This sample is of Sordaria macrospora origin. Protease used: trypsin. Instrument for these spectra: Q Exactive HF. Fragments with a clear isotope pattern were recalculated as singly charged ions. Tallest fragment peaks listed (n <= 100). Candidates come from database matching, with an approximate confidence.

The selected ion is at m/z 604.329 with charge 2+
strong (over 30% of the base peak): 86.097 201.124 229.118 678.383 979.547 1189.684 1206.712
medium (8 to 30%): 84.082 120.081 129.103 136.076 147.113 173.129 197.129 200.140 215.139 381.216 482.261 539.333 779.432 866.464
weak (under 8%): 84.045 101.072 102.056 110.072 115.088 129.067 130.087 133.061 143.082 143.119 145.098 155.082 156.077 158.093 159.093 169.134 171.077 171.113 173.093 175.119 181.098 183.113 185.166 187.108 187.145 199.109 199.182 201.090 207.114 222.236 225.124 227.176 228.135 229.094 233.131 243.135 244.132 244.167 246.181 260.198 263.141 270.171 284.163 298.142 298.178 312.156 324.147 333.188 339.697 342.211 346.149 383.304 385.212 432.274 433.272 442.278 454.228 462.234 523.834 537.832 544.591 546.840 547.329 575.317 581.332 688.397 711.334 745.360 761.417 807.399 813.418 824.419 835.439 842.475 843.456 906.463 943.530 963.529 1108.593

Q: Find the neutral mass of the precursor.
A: 1206.643 Da = 2 × (m/z − 1.00728).

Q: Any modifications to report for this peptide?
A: No, nothing to report.

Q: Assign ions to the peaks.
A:
147.113: y1+
381.216: y3+
482.261: y4+
581.332: y5+
678.383: y6+
339.697: y6++
779.432: y7+
866.464: y8+
979.547: y9+
1108.593: y10+
229.118: b2+
129.103: y1-H2O+
130.087: y1-NH3+
761.417: y7-H2O+
201.124: a2+
169.134: int. PV-CO
171.113: int. TP-CO
181.098: int. TP-H2O
197.129: int. PV
199.109: int. TP
215.139: int. EI-CO
225.124: int. EI-H2O
243.135: int. EI
298.178: int. TPV
385.212: int. STPV
84.045: E-H2O immonium
84.082: K-NH3 immonium
86.097: L/I immonium
102.056: E immonium
120.081: F immonium

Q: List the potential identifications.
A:
1) VEISTPVTSFK (prob. 99%)

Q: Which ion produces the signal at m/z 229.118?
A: That peak, m/z 229.118, is b2+: the first 2 residues (VE), charge 1+.

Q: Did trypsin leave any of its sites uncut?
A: No, none.

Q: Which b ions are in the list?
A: b2.

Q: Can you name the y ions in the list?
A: y1, y3, y4, y5, y6, y7, y8, y9 and y10.